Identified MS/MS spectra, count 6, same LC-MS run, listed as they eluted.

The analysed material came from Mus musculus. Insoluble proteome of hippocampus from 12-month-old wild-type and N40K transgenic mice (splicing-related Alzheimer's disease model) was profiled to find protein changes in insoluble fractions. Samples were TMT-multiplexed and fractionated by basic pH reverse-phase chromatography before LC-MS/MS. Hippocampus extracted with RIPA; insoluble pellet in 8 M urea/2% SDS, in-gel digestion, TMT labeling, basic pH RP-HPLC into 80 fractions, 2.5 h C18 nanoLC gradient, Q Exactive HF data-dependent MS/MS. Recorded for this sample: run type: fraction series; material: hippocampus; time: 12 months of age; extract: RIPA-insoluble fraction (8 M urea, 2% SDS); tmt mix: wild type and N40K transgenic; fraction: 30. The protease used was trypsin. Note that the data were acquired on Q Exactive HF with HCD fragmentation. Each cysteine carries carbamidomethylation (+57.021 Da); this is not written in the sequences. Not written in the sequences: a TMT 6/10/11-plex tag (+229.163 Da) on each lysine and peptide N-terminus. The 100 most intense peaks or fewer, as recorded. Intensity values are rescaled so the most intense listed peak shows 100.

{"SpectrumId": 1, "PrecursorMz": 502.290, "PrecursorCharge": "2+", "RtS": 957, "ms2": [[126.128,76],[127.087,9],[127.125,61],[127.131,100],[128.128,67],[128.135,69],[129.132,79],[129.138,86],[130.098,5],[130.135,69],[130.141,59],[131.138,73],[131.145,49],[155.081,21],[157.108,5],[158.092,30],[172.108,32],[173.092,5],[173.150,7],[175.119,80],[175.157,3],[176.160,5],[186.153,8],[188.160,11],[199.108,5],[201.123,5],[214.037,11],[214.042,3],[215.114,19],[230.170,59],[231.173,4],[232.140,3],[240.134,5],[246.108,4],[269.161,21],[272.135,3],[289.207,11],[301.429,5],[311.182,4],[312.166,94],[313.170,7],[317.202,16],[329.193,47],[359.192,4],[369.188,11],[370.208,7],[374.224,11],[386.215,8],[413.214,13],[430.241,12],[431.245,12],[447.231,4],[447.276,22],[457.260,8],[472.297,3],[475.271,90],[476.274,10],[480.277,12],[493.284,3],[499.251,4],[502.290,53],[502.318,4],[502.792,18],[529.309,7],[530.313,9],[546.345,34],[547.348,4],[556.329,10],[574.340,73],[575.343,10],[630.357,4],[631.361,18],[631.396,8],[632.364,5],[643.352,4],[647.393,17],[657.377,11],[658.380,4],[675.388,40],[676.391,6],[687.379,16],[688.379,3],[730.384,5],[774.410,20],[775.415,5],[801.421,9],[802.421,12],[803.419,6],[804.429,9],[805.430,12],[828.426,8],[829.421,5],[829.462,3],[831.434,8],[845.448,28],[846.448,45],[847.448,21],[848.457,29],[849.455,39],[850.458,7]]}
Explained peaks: [(175.12, "y1"), (232.14, "y2"), (329.19, "y3"), (430.24, "y4"), (529.31, "y5"), (630.36, "y6"), (687.38, "y7"), (317.20, "b1"), (374.22, "b2"), (475.27, "b3"), (574.34, "b4"), (675.39, "b5"), (829.46, "b7"), (157.11, "y1-H2O"), (158.09, "y1-NH3"), (215.11, "y2-NH3"), (311.18, "y3-H2O"), (312.17, "y3-NH3"), (413.21, "y4-NH3"), (457.26, "b3-H2O"), (556.33, "b4-H2O"), (657.38, "b5-H2O"), (289.21, "a1"), (447.28, "a3"), (546.35, "a4"), (647.39, "a5"), (493.28, "p-H2O^2"), (502.29, "p^2"), (127.09, "internal PG-CO"), (155.08, "internal PG"), (199.11, "internal TP"), (201.12, "internal TV"), (359.19, "internal GTVT"), (230.17, "intact tag"), (126.13, "reporter ion"), (127.13, "reporter ion"), (127.13, "reporter ion"), (128.13, "reporter ion"), (128.14, "reporter ion"), (129.13, "reporter ion"), (129.14, "reporter ion"), (130.14, "reporter ion"), (130.14, "reporter ion"), (131.14, "reporter ion"), (131.15, "reporter ion"), (231.17, "intact tag isotope"), (313.17, "y3-NH3 isotope"), (476.27, "b3 isotope"), (502.79, "p^2 isotope"), (547.35, "a4 isotope"), (575.34, "b4 isotope"), (658.38, "b5-H2O isotope"), (676.39, "b5 isotope"), (688.38, "y7 isotope")]
Assignment: SGTVTPGR
Certainty: confident, 99%
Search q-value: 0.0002
Taxon: Mus musculus
Measured neutral mass: 1002.565 Da

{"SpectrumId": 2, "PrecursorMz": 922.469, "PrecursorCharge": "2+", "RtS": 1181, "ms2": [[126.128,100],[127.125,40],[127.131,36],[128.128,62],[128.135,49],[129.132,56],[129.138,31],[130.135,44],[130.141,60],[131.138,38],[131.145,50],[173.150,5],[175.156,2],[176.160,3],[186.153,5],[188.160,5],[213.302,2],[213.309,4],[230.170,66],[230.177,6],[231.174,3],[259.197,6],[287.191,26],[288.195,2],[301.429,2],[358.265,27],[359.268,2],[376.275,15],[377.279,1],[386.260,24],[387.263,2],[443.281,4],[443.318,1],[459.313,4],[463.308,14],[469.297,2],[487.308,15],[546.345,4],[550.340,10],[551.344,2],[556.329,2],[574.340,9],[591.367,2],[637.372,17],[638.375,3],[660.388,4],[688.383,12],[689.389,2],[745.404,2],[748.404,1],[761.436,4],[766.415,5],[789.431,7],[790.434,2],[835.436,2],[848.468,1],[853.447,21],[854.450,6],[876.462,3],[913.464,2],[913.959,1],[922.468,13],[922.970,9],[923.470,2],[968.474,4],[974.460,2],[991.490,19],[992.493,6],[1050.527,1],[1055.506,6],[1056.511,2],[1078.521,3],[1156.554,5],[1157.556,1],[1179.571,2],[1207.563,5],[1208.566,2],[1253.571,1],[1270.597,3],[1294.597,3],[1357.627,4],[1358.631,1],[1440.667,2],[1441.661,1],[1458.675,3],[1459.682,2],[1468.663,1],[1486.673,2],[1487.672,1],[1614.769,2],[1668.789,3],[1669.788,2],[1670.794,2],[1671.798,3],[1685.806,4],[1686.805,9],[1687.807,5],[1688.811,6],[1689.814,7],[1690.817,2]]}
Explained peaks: [(376.28, "y1"), (463.31, "y2"), (550.34, "y3"), (637.37, "y4"), (766.42, "y5"), (853.45, "y6"), (968.47, "y7"), (1055.51, "y8"), (1156.55, "y9"), (1270.60, "y10"), (1357.63, "y11"), (1458.68, "y12"), (287.19, "b1"), (386.26, "b2"), (487.31, "b3"), (574.34, "b4"), (688.38, "b5"), (789.43, "b6"), (876.46, "b7"), (991.49, "b8"), (1078.52, "b9"), (1207.56, "b10"), (1294.60, "b11"), (1468.66, "b13"), (748.40, "y5-H2O"), (835.44, "y6-H2O"), (1253.57, "y10-NH3"), (1440.67, "y12-H2O"), (469.30, "b3-H2O"), (556.33, "b4-H2O"), (974.46, "b8-NH3"), (259.20, "a1"), (358.27, "a2"), (459.31, "a3"), (546.35, "a4"), (660.39, "a5"), (761.44, "a6"), (848.47, "a7"), (1050.53, "a9"), (1179.57, "a10"), (913.46, "p-H2O^2"), (922.47, "p^2"), (230.17, "intact tag"), (126.13, "reporter ion"), (127.13, "reporter ion"), (127.13, "reporter ion"), (128.13, "reporter ion"), (128.14, "reporter ion"), (129.13, "reporter ion"), (129.14, "reporter ion"), (130.14, "reporter ion"), (130.14, "reporter ion"), (131.14, "reporter ion"), (131.15, "reporter ion"), (231.17, "intact tag isotope"), (288.20, "b1 isotope"), (359.27, "a2 isotope"), (377.28, "y1 isotope"), (387.26, "b2 isotope"), (551.34, "y3 isotope"), (638.38, "y4 isotope"), (689.39, "b5 isotope"), (790.43, "b6 isotope"), (854.45, "y6 isotope"), (913.96, "p-H2O^2 isotope"), (922.97, "p^2 isotope"), (923.47, "p^2 2nd isotope"), (992.49, "b8 isotope"), (1056.51, "y8 isotope"), (1157.56, "y9 isotope"), (1208.57, "b10 isotope"), (1358.63, "y11 isotope"), (1441.66, "y12-H2O isotope"), (1459.68, "y12 isotope")]
Assignment: GVTSNTSDSESSSK
Certainty: confident, 99%
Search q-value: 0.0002
Taxon: Mus musculus
Measured neutral mass: 1842.923 Da

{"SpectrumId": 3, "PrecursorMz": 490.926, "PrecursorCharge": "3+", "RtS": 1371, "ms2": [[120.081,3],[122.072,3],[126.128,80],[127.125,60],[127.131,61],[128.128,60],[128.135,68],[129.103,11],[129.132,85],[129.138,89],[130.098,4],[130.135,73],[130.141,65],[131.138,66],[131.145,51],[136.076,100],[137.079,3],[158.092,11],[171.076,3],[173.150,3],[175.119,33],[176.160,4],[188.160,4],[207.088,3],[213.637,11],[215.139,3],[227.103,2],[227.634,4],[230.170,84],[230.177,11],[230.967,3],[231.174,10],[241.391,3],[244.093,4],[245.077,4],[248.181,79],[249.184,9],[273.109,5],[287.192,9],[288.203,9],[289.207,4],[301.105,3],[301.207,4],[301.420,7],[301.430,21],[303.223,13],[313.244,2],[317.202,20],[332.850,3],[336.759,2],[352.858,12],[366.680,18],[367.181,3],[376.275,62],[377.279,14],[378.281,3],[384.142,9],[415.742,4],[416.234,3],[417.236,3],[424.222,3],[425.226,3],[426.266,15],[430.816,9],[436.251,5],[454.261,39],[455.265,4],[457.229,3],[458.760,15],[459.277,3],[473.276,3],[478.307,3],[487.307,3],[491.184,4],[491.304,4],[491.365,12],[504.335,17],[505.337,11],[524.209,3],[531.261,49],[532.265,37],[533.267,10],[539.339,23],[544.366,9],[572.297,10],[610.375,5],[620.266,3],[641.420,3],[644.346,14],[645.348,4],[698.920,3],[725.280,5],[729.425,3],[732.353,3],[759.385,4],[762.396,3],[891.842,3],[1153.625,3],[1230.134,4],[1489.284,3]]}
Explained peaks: [(376.28, "y1"), (539.34, "y2"), (610.38, "y3"), (317.20, "b1"), (454.26, "b2"), (227.63, "b2^2"), (732.35, "b4"), (366.68, "b4^2"), (436.25, "b2-H2O"), (426.27, "a2"), (136.08, "imm Y"), (230.17, "intact tag"), (126.13, "reporter ion"), (127.13, "reporter ion"), (127.13, "reporter ion"), (128.13, "reporter ion"), (128.14, "reporter ion"), (129.13, "reporter ion"), (129.14, "reporter ion"), (130.14, "reporter ion"), (130.14, "reporter ion"), (131.14, "reporter ion"), (131.15, "reporter ion"), (137.08, "imm Y isotope"), (231.17, "intact tag isotope"), (367.18, "b4^2 isotope"), (377.28, "y1 isotope"), (378.28, "y1 2nd isotope"), (455.27, "b2 isotope")]
Assignment: SHYDEAYK
Certainty: confident, 98%
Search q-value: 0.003
Taxon: Mus musculus
Measured neutral mass: 1469.756 Da

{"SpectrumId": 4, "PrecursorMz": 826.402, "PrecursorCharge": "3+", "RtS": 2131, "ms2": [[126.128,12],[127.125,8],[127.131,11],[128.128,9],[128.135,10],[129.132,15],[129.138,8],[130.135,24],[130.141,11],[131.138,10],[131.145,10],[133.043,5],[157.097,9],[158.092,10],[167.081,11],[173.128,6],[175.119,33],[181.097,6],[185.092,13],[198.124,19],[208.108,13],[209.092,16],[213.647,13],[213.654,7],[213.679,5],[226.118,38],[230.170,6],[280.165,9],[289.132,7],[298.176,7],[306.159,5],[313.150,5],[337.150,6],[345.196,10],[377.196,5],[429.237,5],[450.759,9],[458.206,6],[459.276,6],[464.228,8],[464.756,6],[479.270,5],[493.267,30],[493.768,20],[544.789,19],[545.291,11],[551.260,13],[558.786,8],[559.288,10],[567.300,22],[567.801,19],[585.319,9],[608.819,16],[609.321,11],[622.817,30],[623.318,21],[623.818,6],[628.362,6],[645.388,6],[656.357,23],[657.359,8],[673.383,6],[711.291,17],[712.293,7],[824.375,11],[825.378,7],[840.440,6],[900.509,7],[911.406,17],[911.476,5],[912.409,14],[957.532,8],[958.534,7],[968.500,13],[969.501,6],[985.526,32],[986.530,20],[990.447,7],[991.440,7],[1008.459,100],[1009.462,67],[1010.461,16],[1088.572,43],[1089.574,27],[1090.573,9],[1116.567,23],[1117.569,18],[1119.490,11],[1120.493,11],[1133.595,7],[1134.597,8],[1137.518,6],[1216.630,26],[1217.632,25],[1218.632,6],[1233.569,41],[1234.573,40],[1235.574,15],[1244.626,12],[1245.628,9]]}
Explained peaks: [(175.12, "y1"), (306.16, "y2"), (377.20, "y3"), (464.23, "y4"), (551.26, "y5"), (711.29, "y6"), (824.38, "y7"), (911.41, "y8"), (1008.46, "y9"), (1233.57, "y11"), (345.20, "b1"), (673.38, "b4"), (429.24, "b6^2"), (464.76, "b7^2"), (985.53, "b8"), (493.27, "b8^2"), (1116.57, "b9"), (558.79, "b9^2"), (1244.63, "b10"), (622.82, "b10^2"), (158.09, "y1-NH3"), (289.13, "y2-NH3"), (990.45, "y9-H2O"), (991.44, "y9-NH3"), (1119.49, "y10-NH3"), (585.32, "b3-NH3"), (656.36, "b4-NH3"), (840.44, "b6-NH3"), (911.48, "b7-NH3"), (968.50, "b8-NH3"), (645.39, "a4"), (957.53, "a8"), (1088.57, "a9"), (1216.63, "a10"), (157.10, "internal PS-CO"), (167.08, "internal PS-H2O"), (185.09, "internal PS"), (198.12, "internal QP-CO"), (226.12, "internal QP"), (280.17, "internal PSL-H2O"), (298.18, "internal PSL"), (313.15, "internal QPS"), (458.21, "internal PSLC"), (133.04, "imm C(cam)"), (230.17, "intact tag"), (126.13, "reporter ion"), (127.13, "reporter ion"), (127.13, "reporter ion"), (128.13, "reporter ion"), (128.14, "reporter ion"), (129.13, "reporter ion"), (129.14, "reporter ion"), (130.14, "reporter ion"), (130.14, "reporter ion"), (131.14, "reporter ion"), (131.15, "reporter ion"), (493.77, "b8^2 isotope"), (559.29, "b9^2 isotope"), (623.32, "b10^2 isotope"), (623.82, "b10^2 2nd isotope"), (657.36, "b4-NH3 isotope"), (712.29, "y6 isotope"), (825.38, "y7 isotope"), (912.41, "y8 isotope"), (958.53, "a8 isotope"), (969.50, "b8-NH3 isotope"), (986.53, "b8 isotope"), (1009.46, "y9 isotope"), (1010.46, "y9 2nd isotope"), (1089.57, "a9 isotope"), (1090.57, "a9 2nd isotope"), (1117.57, "b9 isotope"), (1120.49, "y10-NH3 isotope"), (1217.63, "a10 isotope"), (1218.63, "a10 2nd isotope"), (1234.57, "y11 isotope"), (1235.57, "y11 2nd isotope"), (1245.63, "b10 isotope")]
Assignment: DRTAPSAGMQPQPSLCSSAMR
Certainty: confident, 99%
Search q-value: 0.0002
Taxon: Mus musculus
Measured neutral mass: 2476.184 Da

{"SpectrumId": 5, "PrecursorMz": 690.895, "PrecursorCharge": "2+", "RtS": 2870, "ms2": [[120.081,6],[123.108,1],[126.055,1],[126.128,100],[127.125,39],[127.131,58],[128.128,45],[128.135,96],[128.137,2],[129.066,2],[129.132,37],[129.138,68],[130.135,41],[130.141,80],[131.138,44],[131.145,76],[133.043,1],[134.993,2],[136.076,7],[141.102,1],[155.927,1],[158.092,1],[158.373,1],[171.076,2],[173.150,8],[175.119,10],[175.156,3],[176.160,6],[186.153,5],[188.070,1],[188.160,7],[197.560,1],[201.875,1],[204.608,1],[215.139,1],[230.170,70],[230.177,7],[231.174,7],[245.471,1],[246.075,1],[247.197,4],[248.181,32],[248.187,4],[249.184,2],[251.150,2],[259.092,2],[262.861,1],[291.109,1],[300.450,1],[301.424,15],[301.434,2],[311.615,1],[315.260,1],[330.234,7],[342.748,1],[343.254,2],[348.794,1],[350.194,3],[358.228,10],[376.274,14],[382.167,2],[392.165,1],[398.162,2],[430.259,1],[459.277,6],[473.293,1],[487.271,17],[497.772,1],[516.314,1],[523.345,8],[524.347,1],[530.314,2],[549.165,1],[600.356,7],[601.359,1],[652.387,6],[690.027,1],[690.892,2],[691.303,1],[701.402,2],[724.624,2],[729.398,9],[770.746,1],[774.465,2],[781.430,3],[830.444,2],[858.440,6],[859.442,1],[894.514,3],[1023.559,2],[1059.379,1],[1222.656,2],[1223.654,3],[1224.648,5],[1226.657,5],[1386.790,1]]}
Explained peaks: [(376.27, "y1"), (523.35, "y2"), (652.39, "y3"), (781.43, "y4"), (894.51, "y5"), (1023.56, "y6"), (358.23, "b1"), (487.27, "b2"), (600.36, "b3"), (729.40, "b4"), (858.44, "b5"), (330.23, "a1"), (459.28, "a2"), (701.40, "a4"), (830.44, "a5"), (690.89, "p^2"), (120.08, "imm F"), (230.17, "intact tag"), (126.13, "reporter ion"), (127.13, "reporter ion"), (127.13, "reporter ion"), (128.13, "reporter ion"), (128.14, "reporter ion"), (128.14, "reporter ion"), (129.13, "reporter ion"), (129.14, "reporter ion"), (130.14, "reporter ion"), (130.14, "reporter ion"), (131.14, "reporter ion"), (131.15, "reporter ion"), (231.17, "intact tag isotope"), (524.35, "y2 isotope"), (601.36, "b3 isotope"), (859.44, "b5 isotope")]
Assignment: QELEEFK
Certainty: confident, 99%
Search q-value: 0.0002
Taxon: Mus musculus
Measured neutral mass: 1379.775 Da

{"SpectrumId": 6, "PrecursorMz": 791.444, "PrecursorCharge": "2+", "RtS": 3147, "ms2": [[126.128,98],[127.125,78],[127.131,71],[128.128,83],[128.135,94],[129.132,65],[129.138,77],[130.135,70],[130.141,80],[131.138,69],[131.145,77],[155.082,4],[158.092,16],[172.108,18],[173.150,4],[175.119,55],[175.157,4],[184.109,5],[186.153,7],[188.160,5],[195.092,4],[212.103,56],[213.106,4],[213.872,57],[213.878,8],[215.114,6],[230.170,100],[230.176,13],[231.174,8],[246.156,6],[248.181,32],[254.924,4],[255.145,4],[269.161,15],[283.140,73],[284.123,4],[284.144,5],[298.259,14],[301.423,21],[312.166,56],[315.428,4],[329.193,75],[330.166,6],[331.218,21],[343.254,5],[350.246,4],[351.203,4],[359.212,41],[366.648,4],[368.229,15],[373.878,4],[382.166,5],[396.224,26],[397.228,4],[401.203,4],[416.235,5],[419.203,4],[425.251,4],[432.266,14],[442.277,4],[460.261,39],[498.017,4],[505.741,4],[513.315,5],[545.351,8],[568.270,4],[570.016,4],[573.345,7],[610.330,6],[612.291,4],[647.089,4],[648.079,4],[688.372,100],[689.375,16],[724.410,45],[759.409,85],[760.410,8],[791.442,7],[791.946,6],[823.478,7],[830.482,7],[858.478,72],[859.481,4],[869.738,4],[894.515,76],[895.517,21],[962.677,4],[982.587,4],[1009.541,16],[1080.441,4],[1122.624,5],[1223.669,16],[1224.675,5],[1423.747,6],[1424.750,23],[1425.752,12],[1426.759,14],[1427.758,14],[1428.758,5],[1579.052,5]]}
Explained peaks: [(175.12, "y1"), (329.19, "y3"), (442.28, "y4"), (513.32, "y5"), (724.41, "y7"), (823.48, "y8"), (894.52, "y9"), (1009.54, "y10"), (1122.62, "y11"), (1223.67, "y12"), (359.21, "b1"), (460.26, "b2"), (573.35, "b3"), (688.37, "b4"), (759.41, "b5"), (858.48, "b6"), (158.09, "y1-NH3"), (215.11, "y2-NH3"), (312.17, "y3-NH3"), (425.25, "y4-NH3"), (610.33, "y6-NH3"), (331.22, "a1"), (432.27, "a2"), (545.35, "a3"), (830.48, "a6"), (791.44, "p^2"), (155.08, "internal PG"), (184.11, "internal PN-CO"), (212.10, "internal PN"), (283.14, "internal PNA"), (330.17, "internal TID"), (396.22, "internal PNAI"), (401.20, "internal TIDA"), (230.17, "intact tag"), (126.13, "reporter ion"), (127.13, "reporter ion"), (127.13, "reporter ion"), (128.13, "reporter ion"), (128.14, "reporter ion"), (129.13, "reporter ion"), (129.14, "reporter ion"), (130.14, "reporter ion"), (130.14, "reporter ion"), (131.14, "reporter ion"), (131.15, "reporter ion"), (213.11, "internal PN isotope"), (231.17, "intact tag isotope"), (284.14, "internal PNA isotope"), (397.23, "internal PNAI isotope"), (689.38, "b4 isotope"), (760.41, "b5 isotope"), (791.95, "p^2 isotope"), (859.48, "b6 isotope"), (895.52, "y9 isotope"), (1224.68, "y12 isotope")]
Assignment: ETIDAVPNAIPGR
Certainty: confident, 99%
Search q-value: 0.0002
Measured neutral mass: 1580.873 Da